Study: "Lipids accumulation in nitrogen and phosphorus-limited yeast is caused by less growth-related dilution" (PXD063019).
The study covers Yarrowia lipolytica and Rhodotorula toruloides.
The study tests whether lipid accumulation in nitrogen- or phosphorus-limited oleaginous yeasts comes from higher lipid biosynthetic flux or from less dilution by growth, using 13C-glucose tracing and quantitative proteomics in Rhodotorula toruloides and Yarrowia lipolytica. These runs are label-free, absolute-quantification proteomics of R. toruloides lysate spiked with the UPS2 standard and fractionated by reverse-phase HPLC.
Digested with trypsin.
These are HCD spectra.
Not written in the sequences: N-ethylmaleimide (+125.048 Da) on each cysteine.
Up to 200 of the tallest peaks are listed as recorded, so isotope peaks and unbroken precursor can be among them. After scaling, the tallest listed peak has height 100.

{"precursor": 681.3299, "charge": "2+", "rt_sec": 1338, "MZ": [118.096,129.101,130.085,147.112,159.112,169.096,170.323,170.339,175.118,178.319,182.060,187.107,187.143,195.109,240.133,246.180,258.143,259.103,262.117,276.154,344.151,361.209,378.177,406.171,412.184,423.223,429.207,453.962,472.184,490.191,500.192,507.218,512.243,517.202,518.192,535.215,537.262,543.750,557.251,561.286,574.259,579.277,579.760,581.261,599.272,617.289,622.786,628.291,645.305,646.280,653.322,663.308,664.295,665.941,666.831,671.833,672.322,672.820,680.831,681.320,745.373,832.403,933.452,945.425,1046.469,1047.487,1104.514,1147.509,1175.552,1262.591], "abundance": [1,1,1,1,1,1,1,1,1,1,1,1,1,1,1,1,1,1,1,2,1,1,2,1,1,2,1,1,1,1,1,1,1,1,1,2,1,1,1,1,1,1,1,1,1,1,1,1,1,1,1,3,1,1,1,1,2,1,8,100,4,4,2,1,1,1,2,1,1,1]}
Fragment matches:
- 147.112: y1
- 246.180: y2
- 361.209: y3
- 561.286: y5
- 745.373: y7
- 832.403: y8
- 933.452: y9
- 1047.487: y10
- 1104.514: y11
- 1175.552: y12
- 1262.591: y13
- 187.107: b2
- 258.143: b3
- 429.207: b5
- 617.289: b7
- 129.101: y1-H2O
- 130.085: y1-NH3
- 543.750: y11-H2O^2
- 579.277: y12-H2O^2
- 579.760: y12-NH3^2
- 622.786: y13-H2O^2
- 169.096: b2-H2O
- 240.133: b3-H2O
- 412.184: b5-NH3
- 512.243: b6-H2O
- 599.272: b7-H2O
- 159.112: a2
- 672.322: parent-H2O^2
- 672.820: parent-H2O^2+i
ID: VSAGNTSPSAEDVK (99%)
Theoretical neutral mass: 1360.6470 Da; Precursor error: -1.3 ppm; Explained intensity: 17%; Bond coverage: 11 of 13; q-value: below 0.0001